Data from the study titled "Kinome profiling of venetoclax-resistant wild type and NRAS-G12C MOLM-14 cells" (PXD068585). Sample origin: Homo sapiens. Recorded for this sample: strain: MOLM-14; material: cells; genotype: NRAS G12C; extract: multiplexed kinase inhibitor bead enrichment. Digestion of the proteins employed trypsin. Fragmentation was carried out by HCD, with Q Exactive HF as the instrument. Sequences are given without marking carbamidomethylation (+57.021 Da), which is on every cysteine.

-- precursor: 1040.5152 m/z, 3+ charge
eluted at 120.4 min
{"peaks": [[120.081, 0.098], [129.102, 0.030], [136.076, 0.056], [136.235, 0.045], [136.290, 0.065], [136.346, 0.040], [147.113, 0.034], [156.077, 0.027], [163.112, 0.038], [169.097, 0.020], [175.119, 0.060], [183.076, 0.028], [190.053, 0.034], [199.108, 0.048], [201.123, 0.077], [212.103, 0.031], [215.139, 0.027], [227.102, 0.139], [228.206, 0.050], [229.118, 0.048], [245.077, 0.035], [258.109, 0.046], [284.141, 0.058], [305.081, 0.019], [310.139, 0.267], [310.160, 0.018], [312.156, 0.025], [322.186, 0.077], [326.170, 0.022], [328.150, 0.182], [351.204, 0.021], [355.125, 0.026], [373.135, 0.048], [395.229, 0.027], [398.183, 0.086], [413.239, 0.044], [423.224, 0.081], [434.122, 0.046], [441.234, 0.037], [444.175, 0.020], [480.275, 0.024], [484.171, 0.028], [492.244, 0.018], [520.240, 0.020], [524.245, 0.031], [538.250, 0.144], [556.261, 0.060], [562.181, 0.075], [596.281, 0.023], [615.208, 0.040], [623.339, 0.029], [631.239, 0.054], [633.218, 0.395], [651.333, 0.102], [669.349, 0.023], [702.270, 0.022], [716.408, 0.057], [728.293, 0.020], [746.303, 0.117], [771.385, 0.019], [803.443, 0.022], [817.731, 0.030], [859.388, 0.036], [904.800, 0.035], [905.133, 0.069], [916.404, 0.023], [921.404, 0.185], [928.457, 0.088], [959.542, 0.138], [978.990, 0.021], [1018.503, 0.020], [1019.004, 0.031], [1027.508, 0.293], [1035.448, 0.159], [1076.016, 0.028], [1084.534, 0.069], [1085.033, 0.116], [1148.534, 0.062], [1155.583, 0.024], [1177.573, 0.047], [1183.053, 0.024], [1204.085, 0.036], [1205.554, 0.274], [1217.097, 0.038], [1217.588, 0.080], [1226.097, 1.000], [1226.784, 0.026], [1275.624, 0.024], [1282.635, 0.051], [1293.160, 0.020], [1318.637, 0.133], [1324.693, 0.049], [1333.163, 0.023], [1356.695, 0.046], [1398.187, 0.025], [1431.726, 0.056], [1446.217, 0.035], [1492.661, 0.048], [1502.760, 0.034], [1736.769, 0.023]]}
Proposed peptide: DLPETIPWNPTPSMGGPGTPDSRPPFLSR (99%)
Modified residues: none
Chemical formula: C139H211N37O43S
Monoisotopic mass: 3118.5182 Da
Explained intensity: 49%
Cleavages seen: 14 of 28
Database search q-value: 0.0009
Source protein: Serine/threonine-protein kinase N1 (PKN1, Q16512)
Location: 335-363
Species: Homo sapiens
Measured neutral mass: 3118.524 Da
Order not fixed by the main ion series: P12-D21, S22-R23, P24-S28
Fragment assignments:
120.081 imm F
175.119 y1
201.123 a2
212.103 internal-GGP
229.118 b2
310.139 internal-PET-H2O
326.170 b3
328.150 internal-PET
398.183 internal-PWN
441.234 internal-LPET
480.275 y8²⁺
538.250 b5-H2O
556.261 b5
596.281 internal-PWNPT
651.333 b6-H2O
669.349 b6
716.408 y6
928.457 y18²⁺
959.542 y8
978.990 y19²⁺
1018.503 y20-H2O²⁺
1019.004 y20-NH3²⁺
1027.508 y20²⁺
1076.016 y21-NH3²⁺
1084.534 y21²⁺
1085.033 y21²⁺ 13C
1177.573 y22²⁺
1217.097 y23-H2O²⁺
1217.588 y23-NH3²⁺
1226.097 y23²⁺
1282.635 y24²⁺
1333.163 y25²⁺
1446.217 y27²⁺
1502.760 y28²⁺